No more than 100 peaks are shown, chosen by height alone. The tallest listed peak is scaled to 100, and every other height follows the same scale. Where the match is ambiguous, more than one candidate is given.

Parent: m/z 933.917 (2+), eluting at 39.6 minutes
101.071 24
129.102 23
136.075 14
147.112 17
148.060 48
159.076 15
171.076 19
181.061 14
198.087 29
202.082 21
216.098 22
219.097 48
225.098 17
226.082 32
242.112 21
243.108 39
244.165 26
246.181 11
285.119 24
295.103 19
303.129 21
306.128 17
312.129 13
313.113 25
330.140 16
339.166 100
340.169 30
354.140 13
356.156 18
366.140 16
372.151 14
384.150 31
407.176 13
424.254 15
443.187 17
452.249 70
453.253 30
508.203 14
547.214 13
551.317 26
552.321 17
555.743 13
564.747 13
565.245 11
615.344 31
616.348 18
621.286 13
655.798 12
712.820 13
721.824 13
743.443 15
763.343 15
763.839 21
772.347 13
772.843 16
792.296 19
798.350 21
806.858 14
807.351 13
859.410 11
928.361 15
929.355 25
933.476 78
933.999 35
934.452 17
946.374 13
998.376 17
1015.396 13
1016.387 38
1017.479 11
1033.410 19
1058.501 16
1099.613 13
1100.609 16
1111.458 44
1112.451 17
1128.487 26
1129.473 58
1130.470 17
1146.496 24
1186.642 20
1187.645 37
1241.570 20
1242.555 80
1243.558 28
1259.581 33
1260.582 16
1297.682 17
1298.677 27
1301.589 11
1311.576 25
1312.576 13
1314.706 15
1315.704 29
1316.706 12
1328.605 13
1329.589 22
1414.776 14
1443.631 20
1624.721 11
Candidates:
- QNSAYNMHSILSNTSAE, near certain, 99%
Theoretical neutral mass: 1865.8214 Da; Matched intensity: 48%; Cleavages seen: 11 of 16; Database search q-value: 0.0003; Source protein: Serine/threonine-protein phosphatase 2A 56 kDa regulatory subunit alpha isoform (PPP2R5A, Q15172); Measured neutral mass: 1865.819 Da; Order not shown by the fragments: Q1-N2, A4-M7, S12-N13
Peak assignments: 148.060 (y1 +E) | 219.097 (y2 +A) | 306.128 (y3 +S) | 407.176 (y4 +T) | 1058.501 (y10) | 1624.721 (y15) | 243.108 (b2 +QN) | 330.140 (b3 +S) | 946.374 (b8) | 1033.410 (b9 +S) | 1146.496 (b10 +I) | 1259.581 (b11 +L) | 225.098 (b2-H2O) | 226.082 (b2-NH3) | 312.129 (b3-H2O) | 313.113 (b3-NH3) | 384.150 (b4-NH3) | 547.214 (b5-NH3) | 792.296 (b7-NH3) | 929.355 (b8-NH3) | 1015.396 (b9-H2O) | 1016.387 (b9-NH3) | 508.203 (b9-H2O(2+)) | 1128.487 (b10-H2O) | 1129.473 (b10-NH3) | 564.747 (b10-H2O(2+)) | 1241.570 (b11-H2O) | 1242.555 (b11-NH3) | 621.286 (b11-H2O(2+)) | 1328.605 (b12-H2O) | 1329.589 (b12-NH3) | 1443.631 (b13-NH3) | 721.824 (b13-H2O(2+)) | 772.347 (b14-H2O(2+)) | 772.843 (b14-NH3(2+)) | 101.071 (a1) | 159.076 (SA internal) | 198.087 (NT-H2O internal) | 202.082 (NS internal) | 216.098 (NT internal) | 285.119 (SNT-H2O internal) | 303.129 (SNT internal) | 136.075 (immonium Y) | 565.245 (b10-H2O(2+) M+1) | 1130.470 (b10-NH3 M+1) | 1243.558 (b11-NH3 M+1) | 1260.582 (b11 M+1)

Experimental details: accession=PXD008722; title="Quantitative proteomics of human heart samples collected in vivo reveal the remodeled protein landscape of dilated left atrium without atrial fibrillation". The sample originates from Homo sapiens. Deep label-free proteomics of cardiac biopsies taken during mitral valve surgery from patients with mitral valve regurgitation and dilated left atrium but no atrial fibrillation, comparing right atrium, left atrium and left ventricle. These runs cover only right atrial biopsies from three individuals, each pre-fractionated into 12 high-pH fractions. Sample details: material: right atrium biopsy; clinical group: mitral valve regurgitation; fraction: 3. The peptides come from proteins digested with trypsin. Instrument: Q Exactive; fragmentation: HCD.